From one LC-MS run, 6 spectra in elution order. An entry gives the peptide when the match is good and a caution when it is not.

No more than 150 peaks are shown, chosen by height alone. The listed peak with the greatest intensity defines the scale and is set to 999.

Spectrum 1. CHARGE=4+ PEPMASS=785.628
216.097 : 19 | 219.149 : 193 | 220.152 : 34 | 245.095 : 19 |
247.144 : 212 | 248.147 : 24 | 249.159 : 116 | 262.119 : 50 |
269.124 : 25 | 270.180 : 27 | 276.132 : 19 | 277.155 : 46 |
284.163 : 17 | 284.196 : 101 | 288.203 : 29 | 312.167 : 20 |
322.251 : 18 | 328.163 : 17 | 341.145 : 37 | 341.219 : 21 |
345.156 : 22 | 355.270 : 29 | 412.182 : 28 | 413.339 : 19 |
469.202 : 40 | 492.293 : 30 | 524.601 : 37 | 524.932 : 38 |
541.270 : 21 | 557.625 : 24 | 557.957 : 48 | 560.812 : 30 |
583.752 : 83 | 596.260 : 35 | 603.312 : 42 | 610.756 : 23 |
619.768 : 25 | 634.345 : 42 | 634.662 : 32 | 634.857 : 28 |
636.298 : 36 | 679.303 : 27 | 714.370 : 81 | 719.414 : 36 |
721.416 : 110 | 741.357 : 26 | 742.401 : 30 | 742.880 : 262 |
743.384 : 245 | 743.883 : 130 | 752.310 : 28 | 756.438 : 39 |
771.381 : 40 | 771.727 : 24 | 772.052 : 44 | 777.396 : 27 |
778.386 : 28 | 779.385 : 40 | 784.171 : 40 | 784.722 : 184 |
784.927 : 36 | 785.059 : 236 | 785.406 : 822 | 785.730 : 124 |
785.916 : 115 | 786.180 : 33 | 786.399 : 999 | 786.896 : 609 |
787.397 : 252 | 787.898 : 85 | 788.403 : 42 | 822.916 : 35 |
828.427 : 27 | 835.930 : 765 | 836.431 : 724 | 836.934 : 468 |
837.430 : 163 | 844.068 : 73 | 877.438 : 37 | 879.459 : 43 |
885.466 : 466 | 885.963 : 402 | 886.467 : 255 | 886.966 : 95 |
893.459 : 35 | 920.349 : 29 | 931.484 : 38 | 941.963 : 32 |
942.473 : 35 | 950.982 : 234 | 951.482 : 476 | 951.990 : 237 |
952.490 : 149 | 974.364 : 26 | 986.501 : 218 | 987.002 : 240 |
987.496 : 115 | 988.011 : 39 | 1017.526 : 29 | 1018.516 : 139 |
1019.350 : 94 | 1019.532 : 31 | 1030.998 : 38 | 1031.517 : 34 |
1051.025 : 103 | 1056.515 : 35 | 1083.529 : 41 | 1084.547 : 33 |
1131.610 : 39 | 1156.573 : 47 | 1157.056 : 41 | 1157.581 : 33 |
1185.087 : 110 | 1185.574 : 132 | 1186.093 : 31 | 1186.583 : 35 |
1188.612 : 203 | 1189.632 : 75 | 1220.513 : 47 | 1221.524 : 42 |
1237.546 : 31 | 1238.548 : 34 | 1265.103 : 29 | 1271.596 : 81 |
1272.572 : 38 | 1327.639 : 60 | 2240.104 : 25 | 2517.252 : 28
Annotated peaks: 756.44 (y8); 492.29 (y10(2+) +AR); 560.81 (y11(2+) +H); 634.35 (y12(2+) +F); 714.37 (y13(2+) +C(+57.02)); 742.88 (y14(2+) +G); 524.60 (y15(3+) +S); 835.93 (y16(2+) +V); 557.63 (y16(3+)); 885.47 (y17(2+) +V); 950.98 (y18(2+) +M); 986.50 (y19(2+) +A); 1051.03 (y20(2+) +E); 1156.57 (y22(2+) +PN); 771.38 (y22(3+)); 1185.09 (y23(2+) +G); 1265.10 (y24(2+) +C(+57.02)); 247.14 (b2 +VF); 1237.55 (b11); 777.40 (y15-H2O(2+)); 752.31 (b6-NH3); 1220.51 (b11-NH3); 219.15 (a2); 216.10 (internal NT); 262.12 (internal FN); 269.12 (internal GPN); 284.20 (internal ALV); 341.15 (internal PNE); 412.18 (internal PNEA); 220.15 (a2 13C); 248.15 (b2 13C); 524.93 (y15(3+) 13C); 557.96 (y16(3+) 13C); 743.38 (y14(2+) 13C); 743.88 (y14(2+) 13C2); 836.43 (y16(2+) 13C); 836.93 (y16(2+) 13C2); 837.43 (y16(2+) 13C3); 885.96 (y17(2+) 13C); 886.47 (y17(2+) 13C2); 886.97 (y17(2+) 13C3); 951.48 (y18(2+) 13C); 951.99 (y18(2+) 13C2); 952.49 (y18(2+) 13C3); 987.00 (y19(2+) 13C); 987.50 (y19(2+) 13C2); 1221.52 (b11-NH3 13C); 1238.55 (b11 13C)
Match: VFFNTC(+57.02)GPNEAMVVSGC(+57.02)FHARPALVSGGR selected as M+2 - fairly confident, 95%

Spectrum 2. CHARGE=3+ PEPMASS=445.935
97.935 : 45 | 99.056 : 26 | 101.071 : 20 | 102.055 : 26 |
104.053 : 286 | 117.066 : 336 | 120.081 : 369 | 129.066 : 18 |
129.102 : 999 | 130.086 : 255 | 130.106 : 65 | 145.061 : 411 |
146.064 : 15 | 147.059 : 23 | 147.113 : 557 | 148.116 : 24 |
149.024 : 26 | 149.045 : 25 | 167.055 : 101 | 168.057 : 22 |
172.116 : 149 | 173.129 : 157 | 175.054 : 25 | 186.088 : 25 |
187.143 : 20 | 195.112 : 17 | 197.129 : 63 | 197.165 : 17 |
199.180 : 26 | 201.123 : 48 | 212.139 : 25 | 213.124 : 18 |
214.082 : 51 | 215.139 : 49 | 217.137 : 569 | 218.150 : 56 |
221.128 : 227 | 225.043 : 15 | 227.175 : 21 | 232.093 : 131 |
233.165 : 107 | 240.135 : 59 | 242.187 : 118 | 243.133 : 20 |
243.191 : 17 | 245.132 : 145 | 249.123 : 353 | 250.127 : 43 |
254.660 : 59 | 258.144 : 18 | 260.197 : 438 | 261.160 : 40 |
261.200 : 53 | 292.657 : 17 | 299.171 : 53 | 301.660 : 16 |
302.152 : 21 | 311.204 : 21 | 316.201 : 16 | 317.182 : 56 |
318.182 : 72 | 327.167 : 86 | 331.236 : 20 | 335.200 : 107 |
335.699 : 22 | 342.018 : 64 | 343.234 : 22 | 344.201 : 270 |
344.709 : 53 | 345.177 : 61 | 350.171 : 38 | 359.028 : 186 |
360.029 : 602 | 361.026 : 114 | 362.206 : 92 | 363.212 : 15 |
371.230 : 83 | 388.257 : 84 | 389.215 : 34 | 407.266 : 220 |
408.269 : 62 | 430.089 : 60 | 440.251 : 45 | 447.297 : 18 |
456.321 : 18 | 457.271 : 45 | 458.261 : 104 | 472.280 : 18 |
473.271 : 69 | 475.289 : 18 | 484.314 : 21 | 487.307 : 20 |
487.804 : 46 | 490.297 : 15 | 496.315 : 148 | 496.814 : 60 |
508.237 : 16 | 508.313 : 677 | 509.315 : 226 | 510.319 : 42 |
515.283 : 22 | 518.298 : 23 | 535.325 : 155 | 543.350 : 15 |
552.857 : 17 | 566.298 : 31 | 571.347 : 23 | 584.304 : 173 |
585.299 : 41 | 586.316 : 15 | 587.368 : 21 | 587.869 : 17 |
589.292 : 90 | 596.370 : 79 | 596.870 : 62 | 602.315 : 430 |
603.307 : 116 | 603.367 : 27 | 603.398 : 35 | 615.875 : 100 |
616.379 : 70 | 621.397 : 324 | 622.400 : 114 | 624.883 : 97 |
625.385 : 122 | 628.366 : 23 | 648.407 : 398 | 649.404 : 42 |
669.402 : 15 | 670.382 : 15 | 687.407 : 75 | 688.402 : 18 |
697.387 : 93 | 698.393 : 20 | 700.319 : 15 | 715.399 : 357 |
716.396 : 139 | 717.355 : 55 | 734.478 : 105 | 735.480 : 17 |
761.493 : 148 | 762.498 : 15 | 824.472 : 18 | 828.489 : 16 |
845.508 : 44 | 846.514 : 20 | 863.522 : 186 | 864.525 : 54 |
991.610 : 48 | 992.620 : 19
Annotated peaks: 147.11 (y1 +K); 260.20 (y2 +I); 407.27 (y3 +F); 508.31 (y4 +T); 254.66 (y4(2+)); 621.40 (y5 +L); 311.20 (y5(2+)); 734.48 (y6 +I); 863.52 (y7 +E); 496.32 (y8(2+) +K); 552.86 (y9(2+) +L); 596.37 (y10(2+) +S); 624.88 (y11(2+) +G); 145.06 (b2 +SG); 232.09 (b3 +S); 345.18 (b4 +L); 473.27 (b5 +K); 602.32 (b6 +E); 301.66 (b6(2+)); 715.40 (b7 +I); 828.49 (b8 +L); 129.10 (y1-H2O); 130.09 (y1-NH3); 242.19 (y2-H2O); 490.30 (y4-H2O); 845.51 (y7-H2O); 487.31 (y8-H2O(2+)); 487.80 (y8-NH3(2+)); 587.37 (y10-H2O(2+)); 615.88 (y11-H2O(2+)); 214.08 (b3-H2O); 327.17 (b4-H2O); 584.30 (b6-H2O); 292.66 (b6-H2O(2+)); 697.39 (b7-H2O); 117.07 (a2); 317.18 (a4); 687.41 (a7); 173.13 (internal SL-CO); 187.14 (internal LT-CO); 197.13 (internal LT-H2O); 199.18 (internal IL-CO); 201.12 (internal SL); 215.14 (internal LT); 221.13 (internal TF-CO); 227.18 (internal IL); 233.17 (internal FI-CO); 240.14 (internal KE-H2O); 243.13 (internal EI); 249.12 (internal TF); 258.14 (internal KE); 261.16 (internal FI); 362.21 (internal LTF); 371.23 (internal LKE); 458.26 (internal SLKE); 475.29 (internal ILTF); 484.31 (internal LKEI); 102.06 (E immonium); 120.08 (F immonium); 130.11 (y1-H2O 13C); 146.06 (b2 13C); 148.12 (y1 13C); 243.19 (y2-H2O 13C); 250.13 (internal TF 13C); 261.20 (y2 13C); 363.21 (internal LTF 13C); 408.27 (y3 13C); 496.81 (y8(2+) 13C); 509.32 (y4 13C); 510.32 (y4 13C2); 587.87 (y10-H2O(2+) 13C); 596.87 (y10(2+) 13C); 616.38 (y11-H2O(2+) 13C); 622.40 (y5 13C); 625.39 (y11(2+) 13C); 698.39 (b7-H2O 13C); 716.40 (b7 13C); 735.48 (y6 13C); 846.51 (y7-H2O 13C); 864.53 (y7 13C)
Match: SGSLKEILTFIK - leaning, 75% / none of these - doubtful, 25%

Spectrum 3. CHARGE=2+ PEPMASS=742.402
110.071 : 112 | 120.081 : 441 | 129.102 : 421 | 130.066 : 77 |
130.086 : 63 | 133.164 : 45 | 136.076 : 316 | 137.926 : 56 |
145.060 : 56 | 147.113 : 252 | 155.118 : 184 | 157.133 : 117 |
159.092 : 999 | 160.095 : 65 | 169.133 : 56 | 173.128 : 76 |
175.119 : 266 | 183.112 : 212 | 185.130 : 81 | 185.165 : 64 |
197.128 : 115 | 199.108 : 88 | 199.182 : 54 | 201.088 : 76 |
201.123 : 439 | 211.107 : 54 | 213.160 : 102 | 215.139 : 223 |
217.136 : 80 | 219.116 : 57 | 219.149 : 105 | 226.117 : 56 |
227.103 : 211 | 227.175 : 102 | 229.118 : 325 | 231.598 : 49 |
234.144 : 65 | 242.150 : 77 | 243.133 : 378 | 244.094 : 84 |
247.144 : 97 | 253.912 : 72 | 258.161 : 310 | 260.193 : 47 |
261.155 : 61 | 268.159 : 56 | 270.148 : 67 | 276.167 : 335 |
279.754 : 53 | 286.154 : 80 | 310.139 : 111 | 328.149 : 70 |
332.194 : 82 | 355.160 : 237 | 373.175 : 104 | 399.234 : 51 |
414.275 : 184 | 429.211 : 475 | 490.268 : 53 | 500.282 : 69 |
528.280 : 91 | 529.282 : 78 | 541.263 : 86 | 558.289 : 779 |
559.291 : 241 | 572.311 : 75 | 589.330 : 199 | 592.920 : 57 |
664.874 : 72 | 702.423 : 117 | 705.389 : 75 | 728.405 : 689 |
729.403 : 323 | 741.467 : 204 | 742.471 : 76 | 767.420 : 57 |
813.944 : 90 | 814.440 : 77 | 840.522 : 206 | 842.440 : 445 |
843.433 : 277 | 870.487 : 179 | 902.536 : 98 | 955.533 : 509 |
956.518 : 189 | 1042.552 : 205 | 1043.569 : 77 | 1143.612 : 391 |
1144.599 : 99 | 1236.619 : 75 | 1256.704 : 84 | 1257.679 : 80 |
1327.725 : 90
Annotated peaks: 147.11 (y1 +K); 261.16 (y2 +N); 332.19 (y3 +A); 558.29 (y5 +PE); 842.44 (y8 +GNI); 955.53 (y9 +L); 243.13 (b2 +LE); 429.21 (b3 +W); 528.28 (b4 +V); 129.10 (y1-H2O); 130.09 (y1-NH3); 541.26 (y5-NH3); 215.14 (a2); 159.09 (W immonium); 160.10 (W immonium 13C); 529.28 (b4 13C); 559.29 (y5 13C)
Match: LEWVLGNIPEANK selected as M+1 - confident, 99%

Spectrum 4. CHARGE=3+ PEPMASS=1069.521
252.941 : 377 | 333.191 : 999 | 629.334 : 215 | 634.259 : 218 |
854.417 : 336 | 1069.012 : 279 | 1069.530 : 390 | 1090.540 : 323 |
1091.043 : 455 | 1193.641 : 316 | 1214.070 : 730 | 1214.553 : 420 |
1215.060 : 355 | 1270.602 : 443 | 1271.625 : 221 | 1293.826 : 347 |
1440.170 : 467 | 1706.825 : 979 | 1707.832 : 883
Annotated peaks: 333.19 (y2 +WK); 1706.83 (y14); 1090.54 (y18(2+)); 1214.07 (y20(2+) +SC(+57.02)); 1270.60 (y21(2+) +L); 1091.04 (y18(2+) 13C); 1707.83 (y14 13C)
Match: TLLSSYLSC(+57.02)PNYVPNKFVEITNDTDWK selected as M+2 - tentative, 55% / none of these - tentative, 45%

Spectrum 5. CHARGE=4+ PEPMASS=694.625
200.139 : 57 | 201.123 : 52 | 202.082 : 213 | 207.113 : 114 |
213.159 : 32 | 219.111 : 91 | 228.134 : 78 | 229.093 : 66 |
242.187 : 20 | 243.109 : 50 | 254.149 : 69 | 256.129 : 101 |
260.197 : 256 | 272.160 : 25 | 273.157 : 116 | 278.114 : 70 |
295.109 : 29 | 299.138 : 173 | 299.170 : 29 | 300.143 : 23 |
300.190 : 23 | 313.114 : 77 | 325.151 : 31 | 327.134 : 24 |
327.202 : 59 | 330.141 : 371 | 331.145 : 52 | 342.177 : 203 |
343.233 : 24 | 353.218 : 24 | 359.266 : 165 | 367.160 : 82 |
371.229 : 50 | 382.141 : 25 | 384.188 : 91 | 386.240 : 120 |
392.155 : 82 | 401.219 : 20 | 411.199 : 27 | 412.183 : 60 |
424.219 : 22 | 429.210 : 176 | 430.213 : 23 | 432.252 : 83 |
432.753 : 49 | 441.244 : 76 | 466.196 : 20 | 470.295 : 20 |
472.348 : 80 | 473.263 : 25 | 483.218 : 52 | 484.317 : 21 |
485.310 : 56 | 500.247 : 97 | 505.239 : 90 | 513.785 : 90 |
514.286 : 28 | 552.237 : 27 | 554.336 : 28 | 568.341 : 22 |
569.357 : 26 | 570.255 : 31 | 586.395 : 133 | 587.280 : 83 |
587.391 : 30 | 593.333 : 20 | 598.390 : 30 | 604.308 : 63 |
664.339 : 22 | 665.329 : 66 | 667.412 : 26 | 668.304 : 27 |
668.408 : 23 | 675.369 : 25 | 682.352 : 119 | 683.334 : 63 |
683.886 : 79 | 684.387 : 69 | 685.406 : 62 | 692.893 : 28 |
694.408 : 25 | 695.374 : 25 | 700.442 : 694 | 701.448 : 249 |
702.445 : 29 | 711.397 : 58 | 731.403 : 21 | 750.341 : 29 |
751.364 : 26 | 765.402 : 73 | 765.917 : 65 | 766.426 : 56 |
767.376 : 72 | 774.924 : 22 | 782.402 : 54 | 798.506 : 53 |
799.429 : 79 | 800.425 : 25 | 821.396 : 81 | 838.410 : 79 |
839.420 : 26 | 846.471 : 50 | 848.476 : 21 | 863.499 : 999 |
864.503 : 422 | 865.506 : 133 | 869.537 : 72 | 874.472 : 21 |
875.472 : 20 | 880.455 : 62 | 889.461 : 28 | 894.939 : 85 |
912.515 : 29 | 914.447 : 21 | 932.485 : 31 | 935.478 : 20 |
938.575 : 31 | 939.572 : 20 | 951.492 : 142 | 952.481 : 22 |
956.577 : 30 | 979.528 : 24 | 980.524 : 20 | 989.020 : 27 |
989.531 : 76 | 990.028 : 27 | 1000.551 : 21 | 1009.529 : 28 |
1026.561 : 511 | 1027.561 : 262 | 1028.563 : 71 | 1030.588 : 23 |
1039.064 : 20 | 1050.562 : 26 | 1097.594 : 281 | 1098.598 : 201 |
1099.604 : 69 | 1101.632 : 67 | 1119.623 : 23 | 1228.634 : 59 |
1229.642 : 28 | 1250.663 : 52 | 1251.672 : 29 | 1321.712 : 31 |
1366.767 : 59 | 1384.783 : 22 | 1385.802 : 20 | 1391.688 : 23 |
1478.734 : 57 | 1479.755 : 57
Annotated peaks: 260.20 (y2 +LK); 359.27 (y3 +V); 472.35 (y4 +L); 586.40 (y5 +N); 700.44 (y6 +N); 863.50 (y7 +Y); 432.25 (y7(2+)); 1026.56 (y8 +Y); 513.79 (y8(2+)); 1097.59 (y9 +A); 1228.63 (y10 +M); 1391.69 (y11 +Y); 1478.73 (y12 +S); 932.49 (y15(2+) +SK(+57.02)L); 989.02 (y16(2+) +I); 202.08 (b2 +SN); 330.14 (b3 +Q); 429.21 (b4 +V); 500.25 (b5 +A); 587.28 (b6 +S); 799.43 (b8 +LV); 912.52 (b9 +I); 1384.78 (b13); 692.89 (b13(2+)); 242.19 (y2-H2O); 846.47 (y7-NH3); 1009.53 (y8-NH3); 880.46 (y14-NH3(2+)); 313.11 (b3-NH3); 411.20 (b4-H2O); 412.18 (b4-NH3); 483.22 (b5-NH3); 570.26 (b6-NH3); 682.35 (b7-H2O); 683.33 (b7-NH3); 782.40 (b8-NH3); 1366.77 (b13-H2O); 683.89 (b13-H2O(2+)); 765.92 (b14-NH3(2+)); 200.14 (internal QV-CO); 201.12 (internal SL); 213.16 (internal LV); 228.13 (internal QV); 229.09 (internal NN); 243.11 (internal NQ); 254.15 (internal ASL-H2O); 272.16 (internal ASL); 273.16 (internal SK(+57.02)); 278.11 (internal YN); 295.11 (internal YM); 299.14 (internal YY-CO); 299.17 (internal QVA); 300.19 (internal SLV); 327.13 (internal YY); 327.20 (internal NLV); 342.18 (internal NQV); 371.23 (internal VASL); 382.14 (internal SYM); 386.24 (internal ISK(+57.02)); 392.16 (internal YNN); 441.24 (internal NNLV); 485.31 (internal VISK(+57.02)); 505.24 (internal YNNL); 300.14 (internal YY-CO 13C); 331.15 (b3 13C); 430.21 (b4 13C); 432.75 (y7(2+) 13C); 514.29 (y8(2+) 13C); 684.39 (b13-H2O(2+) 13C); 701.45 (y6 13C); 800.43 (b8 13C); 864.50 (y7 13C); 865.51 (y7 13C2); 1027.56 (y8 13C); 1028.56 (y8 13C2); 1098.60 (y9 13C); 1099.60 (y9 13C2); 1229.64 (y10 13C)
Match: SNQVASLVISK(+57.02)LSYMAYYNNLVLK - leaning, 70% / none of these - doubtful, 30%

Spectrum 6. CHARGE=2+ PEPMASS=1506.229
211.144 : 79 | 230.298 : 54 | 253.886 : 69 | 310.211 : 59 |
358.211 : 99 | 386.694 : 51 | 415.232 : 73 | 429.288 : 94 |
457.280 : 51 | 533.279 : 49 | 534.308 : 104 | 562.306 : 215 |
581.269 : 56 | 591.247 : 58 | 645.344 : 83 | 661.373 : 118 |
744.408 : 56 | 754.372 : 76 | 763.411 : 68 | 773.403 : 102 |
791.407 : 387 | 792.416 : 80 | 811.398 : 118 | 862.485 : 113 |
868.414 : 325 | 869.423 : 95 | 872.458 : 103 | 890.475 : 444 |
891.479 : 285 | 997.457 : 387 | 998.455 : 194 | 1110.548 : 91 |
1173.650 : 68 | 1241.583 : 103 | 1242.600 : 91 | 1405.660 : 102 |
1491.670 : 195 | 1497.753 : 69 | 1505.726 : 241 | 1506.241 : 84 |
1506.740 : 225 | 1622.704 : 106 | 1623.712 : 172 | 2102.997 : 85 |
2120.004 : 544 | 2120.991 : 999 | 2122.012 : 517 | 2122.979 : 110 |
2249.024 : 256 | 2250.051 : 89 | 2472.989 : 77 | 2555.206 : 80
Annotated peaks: 754.37 (y7); 811.40 (y8 +G); 868.41 (y9 +G); 997.46 (y10 +E); 1110.55 (y11 +I); 1241.58 (y12 +M); 1491.67 (y14 +SY); 1622.70 (y15 +M); 2120.00 (y19); 310.21 (b3 +VPL); 457.28 (b4 +F); 661.37 (b6 +GF); 890.48 (b9 +TGA); 744.41 (b7-H2O); 872.46 (b9-H2O); 429.29 (a4); 862.49 (a9); 211.14 (internal PL); 358.21 (internal PLF); 415.23 (internal PLFG); 562.31 (internal PLFGF); 869.42 (y9 13C); 891.48 (b9 13C); 998.46 (y10 13C); 1623.71 (y15 13C); 2120.99 (y19 13C); 2122.01 (y19 13C2)
Match: VPLFGFTGAPWTLMSYMIEGGGSTNFTK selected as M+2 - fairly confident, 90%

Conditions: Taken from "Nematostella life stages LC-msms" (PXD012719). The sample derives from Nematostella vectensis. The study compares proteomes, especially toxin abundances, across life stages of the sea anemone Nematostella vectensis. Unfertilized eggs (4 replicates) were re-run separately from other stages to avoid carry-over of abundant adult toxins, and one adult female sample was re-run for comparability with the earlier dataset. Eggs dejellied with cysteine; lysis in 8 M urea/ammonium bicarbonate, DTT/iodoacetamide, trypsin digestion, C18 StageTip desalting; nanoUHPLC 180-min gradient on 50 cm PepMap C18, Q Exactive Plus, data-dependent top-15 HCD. For digestion, trypsin was used. Fragmentation mode: HCD.